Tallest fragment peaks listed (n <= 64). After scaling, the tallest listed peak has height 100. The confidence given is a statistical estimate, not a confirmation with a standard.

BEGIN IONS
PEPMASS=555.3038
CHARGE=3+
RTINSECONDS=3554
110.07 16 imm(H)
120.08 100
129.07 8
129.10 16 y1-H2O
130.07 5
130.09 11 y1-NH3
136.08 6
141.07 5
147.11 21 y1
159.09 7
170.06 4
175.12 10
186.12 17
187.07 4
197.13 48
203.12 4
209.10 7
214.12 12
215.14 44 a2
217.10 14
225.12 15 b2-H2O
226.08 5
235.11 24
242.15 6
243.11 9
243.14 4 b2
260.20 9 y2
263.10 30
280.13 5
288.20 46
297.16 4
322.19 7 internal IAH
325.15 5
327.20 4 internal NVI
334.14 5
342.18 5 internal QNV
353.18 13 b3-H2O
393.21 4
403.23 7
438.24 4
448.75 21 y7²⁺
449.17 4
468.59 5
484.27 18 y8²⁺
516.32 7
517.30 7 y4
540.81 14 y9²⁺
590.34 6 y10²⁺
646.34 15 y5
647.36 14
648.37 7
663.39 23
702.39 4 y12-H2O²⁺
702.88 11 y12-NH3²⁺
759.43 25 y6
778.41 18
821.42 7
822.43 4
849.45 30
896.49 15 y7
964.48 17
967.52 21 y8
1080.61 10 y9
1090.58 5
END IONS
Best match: ELQNVIAHLEEQLK, near certain, 99%
PTMs: none
Formula: C73H122N20O24
Precursor mass error: -2.7 ppm
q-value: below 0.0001
Precursor neutral mass: 1662.890 Da
Order taken from the database: E1-L2, Q3-N4, E11-Q12
Likely interfering peptide: FDADFIDIR (2+, m/z 556.27): 175.12: y1, 263.10: b2, 288.20: y2, 334.14: b3, 403.23: y3, 449.17: b4, 516.32: y4, 663.39: y5, 778.41: y6, 849.45: y7, 964.48: y8

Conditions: The protein sample was treated with trypsin for digestion. The fragments were produced by HCD.